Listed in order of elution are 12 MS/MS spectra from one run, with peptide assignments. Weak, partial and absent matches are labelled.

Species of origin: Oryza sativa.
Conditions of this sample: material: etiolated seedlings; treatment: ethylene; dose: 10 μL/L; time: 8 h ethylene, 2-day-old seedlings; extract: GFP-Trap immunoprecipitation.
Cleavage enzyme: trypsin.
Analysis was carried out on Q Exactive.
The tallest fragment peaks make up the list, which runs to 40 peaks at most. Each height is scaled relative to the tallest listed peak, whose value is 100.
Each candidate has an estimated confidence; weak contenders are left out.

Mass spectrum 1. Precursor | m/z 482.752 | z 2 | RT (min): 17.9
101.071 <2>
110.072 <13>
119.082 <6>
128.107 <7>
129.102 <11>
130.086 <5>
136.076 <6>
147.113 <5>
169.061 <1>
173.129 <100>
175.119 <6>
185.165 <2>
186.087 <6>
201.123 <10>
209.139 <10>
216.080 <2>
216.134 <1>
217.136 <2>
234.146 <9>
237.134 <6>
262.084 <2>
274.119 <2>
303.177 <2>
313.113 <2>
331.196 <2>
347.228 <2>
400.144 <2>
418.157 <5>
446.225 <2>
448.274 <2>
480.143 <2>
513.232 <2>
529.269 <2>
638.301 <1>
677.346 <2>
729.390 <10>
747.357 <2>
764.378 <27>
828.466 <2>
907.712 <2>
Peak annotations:
| m/z | ion |
|---|---|
| 173.129 | a2 |
| 764.378 | y7 |
| 129.102 | y1-H2O |
| 201.123 | b2 |
| 234.146 | y2 |
| 418.157 | internal-SNDT |
| 147.113 | y1 |
| 130.086 | y1-NH3 |
| 448.274 | y4 |
| 347.228 | y3 |
| 747.357 | y7-NH3 |
| 677.346 | y6 |
| 216.134 | y2-H2O |
Candidate: SISNDTLSK - highly likely, 95%
Molecular formula: C39H69N11O17; Calculated mass: 963.4873 Da; Share of listed intensity explained: 64%; Bond coverage: 6 of 8; Order taken from the database: S1-I2, N4-D5

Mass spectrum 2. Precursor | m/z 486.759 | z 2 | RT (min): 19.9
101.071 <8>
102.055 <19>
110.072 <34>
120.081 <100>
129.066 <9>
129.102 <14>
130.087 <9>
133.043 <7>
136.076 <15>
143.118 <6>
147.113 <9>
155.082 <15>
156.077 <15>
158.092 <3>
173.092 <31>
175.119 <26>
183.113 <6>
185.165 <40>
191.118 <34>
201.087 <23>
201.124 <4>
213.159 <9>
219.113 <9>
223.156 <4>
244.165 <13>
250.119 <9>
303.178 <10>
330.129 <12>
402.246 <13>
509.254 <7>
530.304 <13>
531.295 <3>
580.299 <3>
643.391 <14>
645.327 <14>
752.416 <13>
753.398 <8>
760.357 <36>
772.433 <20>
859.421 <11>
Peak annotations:
| m/z | ion |
|---|---|
| 173.092 | a2 |
| 175.119 | y1 |
| 201.087 | b2 |
| 772.433 | y6 |
| 102.055 | immonium E |
| 643.391 | y5 |
| 402.246 | y3 |
| 530.304 | y4 |
| 330.129 | b3 |
| 303.178 | y2 |
| 101.071 | immonium Q |
| 158.092 | y1-NH3 |
Candidate: AEELQVQR - highly likely, 95%
Molecular formula: C40H69N13O15; Calculated mass: 971.5036 Da; Share of listed intensity explained: 30%; Bond coverage: 6 of 7; Protein: Os05g0160100 protein (Os05g0160100, Q6ATC3); Residues: 105-112; Order taken from the database: A1-E2

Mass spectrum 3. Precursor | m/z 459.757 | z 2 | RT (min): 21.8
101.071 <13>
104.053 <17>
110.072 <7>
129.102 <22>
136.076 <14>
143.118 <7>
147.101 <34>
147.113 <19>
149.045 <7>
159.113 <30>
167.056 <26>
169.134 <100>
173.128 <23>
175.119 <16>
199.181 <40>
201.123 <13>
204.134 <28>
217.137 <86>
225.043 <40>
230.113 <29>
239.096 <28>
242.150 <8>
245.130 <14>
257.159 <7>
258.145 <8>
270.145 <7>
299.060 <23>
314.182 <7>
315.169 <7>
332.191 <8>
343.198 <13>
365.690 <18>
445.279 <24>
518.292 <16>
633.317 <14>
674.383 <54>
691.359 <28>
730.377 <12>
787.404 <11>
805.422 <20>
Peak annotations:
| m/z | ion |
|---|---|
| 217.137 | a2 |
| 674.383 | y6 |
| 204.134 | y2 |
| 445.279 | y4 |
| 129.102 | y1-H2O |
| 805.422 | y7 |
| 147.113 | y1 |
| 104.053 | immonium M |
| 245.130 | b2 |
| 101.071 | immonium Q |
| 343.198 | internal-TQL |
| 787.404 | y7-H2O |
| 332.191 | y3 |
| 315.169 | y3-NH3 |
| 314.182 | y3-H2O |
Candidate: IMTQLQGK - almost certain, 99%
Molecular formula: C39H71N11O12S; Calculated mass: 917.5004 Da; Share of listed intensity explained: 38%; Bond coverage: 6 of 7; Order taken from the database: T3-Q4

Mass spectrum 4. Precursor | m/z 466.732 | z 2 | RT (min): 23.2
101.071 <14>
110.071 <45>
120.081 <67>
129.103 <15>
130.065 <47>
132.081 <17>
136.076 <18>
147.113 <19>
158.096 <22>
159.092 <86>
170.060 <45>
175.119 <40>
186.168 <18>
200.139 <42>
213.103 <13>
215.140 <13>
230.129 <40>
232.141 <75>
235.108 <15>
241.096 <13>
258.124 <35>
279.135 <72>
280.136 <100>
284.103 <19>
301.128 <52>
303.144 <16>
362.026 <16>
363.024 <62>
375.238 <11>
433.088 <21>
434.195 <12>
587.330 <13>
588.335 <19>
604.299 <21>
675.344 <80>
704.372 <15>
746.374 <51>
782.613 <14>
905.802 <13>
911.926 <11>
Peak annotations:
| m/z | ion |
|---|---|
| 159.092 | immonium W |
| 675.344 | y7 |
| 232.141 | y2 |
| 746.374 | y8 |
| 230.129 | a2 |
| 175.119 | y1 |
| 258.124 | b2 |
| 604.299 | y6 |
| 434.195 | y4 |
Candidate: WAAAVSDGR - highly likely, 95%
Molecular formula: C40H61N13O13; Calculated mass: 931.4512 Da; Share of listed intensity explained: 33%; Bond coverage: 6 of 8; Protein: Heme binding protein 2 (Os01g0210500, A0A8J8XXQ4); Residues: 172-180; Order taken from the database: A4-V5, S6-D7

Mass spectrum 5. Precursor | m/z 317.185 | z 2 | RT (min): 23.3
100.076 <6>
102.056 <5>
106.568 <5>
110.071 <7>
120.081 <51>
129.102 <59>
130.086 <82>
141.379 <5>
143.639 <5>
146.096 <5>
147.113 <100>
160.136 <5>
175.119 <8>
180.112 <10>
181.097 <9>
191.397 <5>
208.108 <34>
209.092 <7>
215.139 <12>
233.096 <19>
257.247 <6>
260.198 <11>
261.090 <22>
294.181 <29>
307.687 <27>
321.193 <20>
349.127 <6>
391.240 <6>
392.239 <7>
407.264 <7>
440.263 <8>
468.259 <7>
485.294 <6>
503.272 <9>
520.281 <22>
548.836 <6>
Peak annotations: none made
Candidate: none found

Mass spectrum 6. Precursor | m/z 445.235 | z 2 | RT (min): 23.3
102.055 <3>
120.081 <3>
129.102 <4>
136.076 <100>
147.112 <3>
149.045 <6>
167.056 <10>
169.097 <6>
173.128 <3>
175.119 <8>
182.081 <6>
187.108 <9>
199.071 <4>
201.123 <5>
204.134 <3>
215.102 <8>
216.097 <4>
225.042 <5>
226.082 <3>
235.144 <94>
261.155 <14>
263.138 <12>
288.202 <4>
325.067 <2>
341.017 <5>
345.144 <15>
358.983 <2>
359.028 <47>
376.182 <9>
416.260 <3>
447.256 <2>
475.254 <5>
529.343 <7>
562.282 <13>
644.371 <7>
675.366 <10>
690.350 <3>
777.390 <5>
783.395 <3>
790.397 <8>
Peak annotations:
| m/z | ion |
|---|---|
| 261.155 | y3 |
| 562.282 | y6 |
| 675.366 | y7 |
| 187.108 | a2 |
| 376.182 | y4 |
| 215.102 | b2 |
| 790.397 | y8 |
| 475.254 | y5 |
| 129.102 | y1-H2O |
| 204.134 | y2 |
| 147.112 | y1 |
Candidate: VDISVDGGK - almost certain, 99%
Molecular formula: C37H64N10O15; Calculated mass: 888.4553 Da; Share of listed intensity explained: 19%; Bond coverage: 8 of 8; Protein: Sulfite oxidase (Os08g0530400, Q6ZI98); Residues: 301-309; Order taken from the database: none

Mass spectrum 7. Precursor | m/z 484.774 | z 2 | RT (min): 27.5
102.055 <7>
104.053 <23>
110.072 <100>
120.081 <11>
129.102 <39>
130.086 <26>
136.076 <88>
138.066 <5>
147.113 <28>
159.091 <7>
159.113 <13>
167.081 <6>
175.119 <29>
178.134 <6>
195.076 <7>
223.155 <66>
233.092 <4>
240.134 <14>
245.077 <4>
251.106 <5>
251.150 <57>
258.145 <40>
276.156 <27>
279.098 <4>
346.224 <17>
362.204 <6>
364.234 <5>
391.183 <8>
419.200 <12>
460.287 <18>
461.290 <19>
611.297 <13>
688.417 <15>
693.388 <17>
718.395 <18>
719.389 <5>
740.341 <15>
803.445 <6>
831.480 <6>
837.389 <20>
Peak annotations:
| m/z | ion |
|---|---|
| 110.072 | immonium H |
| 223.155 | a2 |
| 251.150 | b2 |
| 258.145 | y2-H2O |
| 129.102 | y1-H2O |
| 147.113 | y1 |
| 276.156 | y2 |
| 130.086 | y1-NH3 |
| 718.395 | y6 |
| 346.224 | b3-H2O |
| 693.388 | b6 |
| 391.183 | y3 |
| 102.055 | immonium E |
| 831.480 | y7 |
| 364.234 | b3 |
| 245.077 | internal-DE |
Candidate: HLLTLDEK - almost certain, 99%
Molecular formula: C43H73N11O14; Calculated mass: 967.5338 Da; Share of listed intensity explained: 57%; Bond coverage: 6 of 7; Order taken from the database: T4-L5

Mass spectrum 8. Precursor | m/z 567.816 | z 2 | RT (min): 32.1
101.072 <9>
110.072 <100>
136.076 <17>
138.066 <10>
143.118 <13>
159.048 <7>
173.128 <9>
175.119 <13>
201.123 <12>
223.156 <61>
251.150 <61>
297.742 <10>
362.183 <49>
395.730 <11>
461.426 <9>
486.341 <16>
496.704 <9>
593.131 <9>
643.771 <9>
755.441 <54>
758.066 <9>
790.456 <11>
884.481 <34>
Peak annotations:
| m/z | ion |
|---|---|
| 110.072 | immonium H |
| 223.156 | a2 |
| 251.150 | b2 |
| 755.441 | y7 |
| 362.183 | b3-H2O |
| 884.481 | y8 |
| 486.341 | y4 |
| 175.119 | y1 |
Candidate: HLEPGDVLVR - highly likely, 90%
Molecular formula: C50H83N15O15; Calculated mass: 1133.6193 Da; Share of listed intensity explained: 71%; Bond coverage: 4 of 9; Order taken from the database: H1-L2, P4-D6, V7-V9

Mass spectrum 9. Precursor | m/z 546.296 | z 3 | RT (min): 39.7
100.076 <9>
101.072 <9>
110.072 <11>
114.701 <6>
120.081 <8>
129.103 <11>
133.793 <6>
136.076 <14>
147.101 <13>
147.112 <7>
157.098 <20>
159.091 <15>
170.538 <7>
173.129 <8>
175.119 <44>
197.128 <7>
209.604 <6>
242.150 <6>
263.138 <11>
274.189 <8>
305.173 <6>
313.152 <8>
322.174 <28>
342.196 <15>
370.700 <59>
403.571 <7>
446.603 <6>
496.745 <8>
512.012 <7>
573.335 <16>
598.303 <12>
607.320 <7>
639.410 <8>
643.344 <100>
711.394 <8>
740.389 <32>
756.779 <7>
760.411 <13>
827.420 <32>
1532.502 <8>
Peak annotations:
| m/z | ion |
|---|---|
| 643.344 | y5 |
| 370.700 | y6(2+) |
| 175.119 | y1 |
| 740.389 | y6 |
| 827.420 | y7 |
| 322.174 | y5(2+) |
| 136.076 | immonium Y |
| 598.303 | b5 |
| 110.072 | immonium H |
| 711.394 | b6 |
Candidate: LPSHYLVSPPEIER - highly likely, 90%
Molecular formula: C75H117N19O22; Calculated mass: 1635.8621 Da; Share of listed intensity explained: 55%; Bond coverage: 6 of 13; Order taken from the database: L1-Y5, P10-E13

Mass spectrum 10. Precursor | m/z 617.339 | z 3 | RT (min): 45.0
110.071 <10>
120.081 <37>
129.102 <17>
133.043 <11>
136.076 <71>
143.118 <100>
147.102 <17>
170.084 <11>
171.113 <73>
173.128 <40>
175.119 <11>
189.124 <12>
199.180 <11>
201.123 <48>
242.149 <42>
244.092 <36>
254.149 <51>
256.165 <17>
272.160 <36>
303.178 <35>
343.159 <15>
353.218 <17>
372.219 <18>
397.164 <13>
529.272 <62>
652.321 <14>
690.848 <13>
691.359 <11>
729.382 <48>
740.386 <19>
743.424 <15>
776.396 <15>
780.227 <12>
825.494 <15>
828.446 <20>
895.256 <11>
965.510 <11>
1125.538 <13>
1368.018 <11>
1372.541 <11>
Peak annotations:
| m/z | ion |
|---|---|
| 143.118 | a2 |
| 171.113 | b2 |
| 529.272 | y4 |
| 254.149 | b3-H2O |
| 201.123 | internal-TV |
| 729.382 | y6 |
| 173.128 | internal-TV-CO |
| 272.160 | b3 |
| 303.178 | y2 |
| 828.446 | y7 |
| 740.386 | y13(2+) |
| 256.165 | internal-VVG |
| 353.218 | b4-H2O |
| 690.848 | y12(2+) |
| 397.164 | internal-VC[+57.0215]H |
| 1125.538 | y9 |
| 965.510 | y8 |
| 175.119 | y1 |
| 133.043 | immonium C(cam) |
| 110.071 | immonium H |
Candidate: GITVVGVVC[+57.0215]HVSIPEQR - almost certain, 99%
Molecular formula: C80H136N24O24S; Calculated mass: 1848.9880 Da; Share of listed intensity explained: 62%; Bond coverage: 11 of 16; Protein: Os09g0133200 protein (Os09g0133200, Q6K447); Residues: 58-74; Order taken from the database: G1-I2, G6-V8, S12-I13, P14-E15

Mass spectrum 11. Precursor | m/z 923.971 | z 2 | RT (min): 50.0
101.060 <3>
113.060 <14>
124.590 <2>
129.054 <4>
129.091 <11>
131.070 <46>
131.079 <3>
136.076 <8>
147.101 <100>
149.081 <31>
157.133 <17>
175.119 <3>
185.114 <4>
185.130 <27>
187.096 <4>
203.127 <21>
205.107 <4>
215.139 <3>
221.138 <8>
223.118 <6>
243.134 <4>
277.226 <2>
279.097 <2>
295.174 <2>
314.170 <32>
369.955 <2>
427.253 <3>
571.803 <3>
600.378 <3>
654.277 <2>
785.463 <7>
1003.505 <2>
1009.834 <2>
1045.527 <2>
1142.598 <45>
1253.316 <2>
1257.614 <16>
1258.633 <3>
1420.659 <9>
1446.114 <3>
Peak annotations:
| m/z | ion |
|---|---|
| 1142.598 | y11 |
| 314.170 | b3 |
| 185.130 | b2 |
| 157.133 | a2 |
| 1257.614 | y12 |
| 136.076 | immonium Y |
| 785.463 | y8 |
| 427.253 | b4 |
| 600.378 | y6 |
| 571.803 | y11(2+) |
| 175.119 | y1 |
| 1045.527 | y10 |
Candidate: AIELYDPMENAGAALIR - almost certain, 99%
Molecular formula: C81H131N21O26S; Calculated mass: 1845.9295 Da; Share of listed intensity explained: 36%; Bond coverage: 9 of 16; Protein: 60 kDa chaperonin alpha subunit (LOC_Os12g17910, Q2QU06); Residues: 94-110; Order taken from the database: A1-I2, M8-E9, N10-A11, G12-I16

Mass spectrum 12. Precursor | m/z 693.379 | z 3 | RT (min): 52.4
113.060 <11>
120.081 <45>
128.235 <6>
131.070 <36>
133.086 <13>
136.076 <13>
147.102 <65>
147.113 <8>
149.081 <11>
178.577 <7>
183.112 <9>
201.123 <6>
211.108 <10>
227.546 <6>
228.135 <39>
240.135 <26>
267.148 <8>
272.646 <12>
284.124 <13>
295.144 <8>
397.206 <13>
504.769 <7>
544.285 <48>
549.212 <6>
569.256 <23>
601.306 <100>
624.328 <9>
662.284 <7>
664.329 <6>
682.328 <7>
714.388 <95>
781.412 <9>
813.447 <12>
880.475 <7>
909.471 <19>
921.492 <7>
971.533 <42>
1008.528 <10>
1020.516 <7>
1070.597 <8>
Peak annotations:
| m/z | ion |
|---|---|
| 601.306 | y6 |
| 714.388 | y7 |
| 544.285 | y5 |
| 971.533 | y10 |
| 228.135 | b2 |
| 569.256 | internal-PGEIGD |
| 909.471 | b9 |
| 397.206 | internal-PGEI |
| 284.124 | internal-PGE |
| 813.447 | y8 |
| 272.646 | y5(2+) |
| 211.108 | b2-NH3 |
| 1008.528 | b10 |
| 624.328 | b6 |
| 183.112 | internal-TV-H2O |
| 1070.597 | y11 |
| 664.329 | b7-NH3 |
| 201.123 | internal-TV |
Candidate: INPGEIGDIVVGTVLGPGSQR - highly likely, 90%
Molecular formula: C90H152N26O30; Calculated mass: 2077.1168 Da; Share of listed intensity explained: 60%; Bond coverage: 9 of 20; Order taken from the database: I1-N2, P3-I6, G7-I9, G12-T13, P17-R21